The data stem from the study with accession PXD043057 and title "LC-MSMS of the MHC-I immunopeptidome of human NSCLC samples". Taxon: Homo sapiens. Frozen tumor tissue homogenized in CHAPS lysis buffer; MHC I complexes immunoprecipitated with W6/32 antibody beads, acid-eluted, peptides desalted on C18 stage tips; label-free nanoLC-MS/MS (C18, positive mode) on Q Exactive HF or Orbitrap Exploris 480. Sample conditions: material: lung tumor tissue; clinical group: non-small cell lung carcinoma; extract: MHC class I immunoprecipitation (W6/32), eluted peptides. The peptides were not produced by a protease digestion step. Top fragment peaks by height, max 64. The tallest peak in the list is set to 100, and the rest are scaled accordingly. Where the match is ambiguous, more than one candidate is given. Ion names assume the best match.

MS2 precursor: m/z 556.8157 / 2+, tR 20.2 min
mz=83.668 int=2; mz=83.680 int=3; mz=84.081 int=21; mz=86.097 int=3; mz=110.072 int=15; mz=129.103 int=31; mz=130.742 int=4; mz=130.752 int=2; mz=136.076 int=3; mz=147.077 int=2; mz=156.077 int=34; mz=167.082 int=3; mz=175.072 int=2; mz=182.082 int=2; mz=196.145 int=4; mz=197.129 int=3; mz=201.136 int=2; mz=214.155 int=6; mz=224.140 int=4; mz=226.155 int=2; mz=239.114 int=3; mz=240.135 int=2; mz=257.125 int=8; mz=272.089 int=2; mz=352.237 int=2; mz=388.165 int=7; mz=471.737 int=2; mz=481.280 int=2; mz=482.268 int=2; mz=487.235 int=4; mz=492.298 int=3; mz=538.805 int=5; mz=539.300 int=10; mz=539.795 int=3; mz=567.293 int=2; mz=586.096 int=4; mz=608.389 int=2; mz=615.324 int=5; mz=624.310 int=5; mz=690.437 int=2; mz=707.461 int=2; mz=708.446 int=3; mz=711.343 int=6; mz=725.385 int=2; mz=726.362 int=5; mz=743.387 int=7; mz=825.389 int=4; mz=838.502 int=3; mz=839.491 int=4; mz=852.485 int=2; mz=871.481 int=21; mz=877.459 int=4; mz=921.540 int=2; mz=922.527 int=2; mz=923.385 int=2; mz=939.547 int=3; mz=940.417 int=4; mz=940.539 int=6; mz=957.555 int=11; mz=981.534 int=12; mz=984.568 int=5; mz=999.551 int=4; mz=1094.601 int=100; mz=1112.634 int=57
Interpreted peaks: 156.077: y1; 257.125: y2; 388.165: y3; 487.235: y4; 615.324: y5; 743.387: y6; 871.481: y7; 984.568: y8; 957.555: b8; 239.114: y2-H2O; 726.362: y6-NH3; 224.140: b2-H2O; 352.237: b3-H2O; 481.280: b4-NH3; 608.389: b5-H2O; 707.461: b6-H2O; 708.446: b6-NH3; 838.502: b7-H2O; 939.547: b8-H2O; 214.155: a2; 84.081: imm(K-NH3); 86.097: imm(L/I); 110.072: imm(H)
Shortlist:
1. QLKQKVMTH, probability 99%
Modifications: none; Calculated mass: 1111.6172 Da; Precursor mass error: -0.3 ppm; Bonds covered: 8 of 8; Source protein: Transcription factor JunB (JUNB, P17275); Order not fixed by the main ion series: none